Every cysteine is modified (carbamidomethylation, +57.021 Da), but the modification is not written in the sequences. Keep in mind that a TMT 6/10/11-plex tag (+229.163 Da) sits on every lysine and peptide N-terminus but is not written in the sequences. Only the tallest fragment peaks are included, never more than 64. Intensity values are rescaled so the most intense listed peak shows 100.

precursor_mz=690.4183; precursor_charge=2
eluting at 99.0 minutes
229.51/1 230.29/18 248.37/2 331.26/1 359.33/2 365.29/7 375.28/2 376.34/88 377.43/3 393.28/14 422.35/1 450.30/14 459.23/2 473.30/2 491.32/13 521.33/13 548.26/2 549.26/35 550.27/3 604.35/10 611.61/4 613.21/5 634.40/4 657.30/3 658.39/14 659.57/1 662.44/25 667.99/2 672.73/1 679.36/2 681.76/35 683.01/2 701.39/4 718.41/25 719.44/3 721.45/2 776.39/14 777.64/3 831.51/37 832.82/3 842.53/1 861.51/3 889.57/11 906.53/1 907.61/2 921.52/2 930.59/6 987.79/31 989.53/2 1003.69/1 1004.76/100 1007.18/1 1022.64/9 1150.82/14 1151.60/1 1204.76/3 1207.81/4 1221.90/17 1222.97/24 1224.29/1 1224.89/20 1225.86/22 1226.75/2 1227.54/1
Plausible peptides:
* YGVINLDK - 99%
Calculated mass: 1378.8226 Da
Share of listed intensity explained: 71%
Cleavages seen: 7 of 7
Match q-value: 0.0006
Protein: Centromere/microtubule-binding protein cbf5 (PAPYR_3224, A0ABQ8UN45)
Position in protein: 67-74
Organism: Paratrimastix pyriformis
Precursor neutral mass: 1378.822 Da
Fragment matches: {"b7": 1004.76, "y1": 376.34, "y5": 831.51, "prec-H2O++": 681.76, "b3": 549.26, "y7": 987.79, "b4": 662.44, "y4": 718.41, "b5": 776.39, "b1": 393.28, "b2": 450.30, "y2": 491.32, "a3": 521.33, "b6": 889.57, "y3": 604.35, "a1": 365.29, "y6": 930.59, "y4-NH3": 701.39, "a4": 634.40, "b3 isotope": 550.27, "y4 isotope": 719.44, "y1 isotope": 377.43, "a6": 861.51}

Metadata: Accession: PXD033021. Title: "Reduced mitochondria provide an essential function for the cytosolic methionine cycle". The sample was obtained from Paratrimastix pyriformis. The sample: material: cells; tmt channels: differential centrifugation subcellular fractions (LOPIT). The sample was digested using trypsin. Which instrument and fragmentation? Orbitrap Fusion and CID. MS2 resolution: low (0.5 m/z tolerance).